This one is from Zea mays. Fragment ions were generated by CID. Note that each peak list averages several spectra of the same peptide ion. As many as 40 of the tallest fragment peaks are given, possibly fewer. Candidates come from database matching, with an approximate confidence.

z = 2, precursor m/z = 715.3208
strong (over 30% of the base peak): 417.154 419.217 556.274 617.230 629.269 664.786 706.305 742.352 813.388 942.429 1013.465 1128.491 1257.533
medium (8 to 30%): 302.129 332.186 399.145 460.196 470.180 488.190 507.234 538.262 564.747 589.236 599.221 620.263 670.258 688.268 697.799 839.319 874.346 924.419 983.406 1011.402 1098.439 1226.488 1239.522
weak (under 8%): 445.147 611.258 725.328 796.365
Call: TAEDAEAWHSQGK [99%]
Modified residues: none | Matched intensity: 98% | Backbone bonds with an ion: 11 of 12 | Taxon: Zea mays | Order taken from the database: G12-K13
Fragment annotation:
y3 +QGK: 332.186
y4 +S: 419.217
y5 +H: 556.274
y6 +W: 742.352
y7 +A: 813.388
y8 +E: 942.429
y9 +A: 1013.465
y9^2+: 507.234
y10 +D: 1128.491
y10^2+: 564.747
y11 +E: 1257.533
y11^2+: 629.269
y12^2+ +A: 664.786
b3 +TAE: 302.129
b4 +D: 417.154
b5 +A: 488.190
b6 +E: 617.230
b7 +A: 688.268
b8 +W: 874.346
b9 +H: 1011.402
b10 +S: 1098.439
b11 +Q: 1226.488
y5-H2O: 538.262
y6-NH3: 725.328
y7-NH3: 796.365
y8-H2O: 924.419
y11-H2O: 1239.522
y11-H2O^2+: 620.263
b4-H2O: 399.145
b5-H2O: 470.180
b6-H2O: 599.221
b7-H2O: 670.258
a5: 460.196
a6: 589.236
a9: 983.406
prec-H2O^2+: 706.305
internal-EDAE: 445.147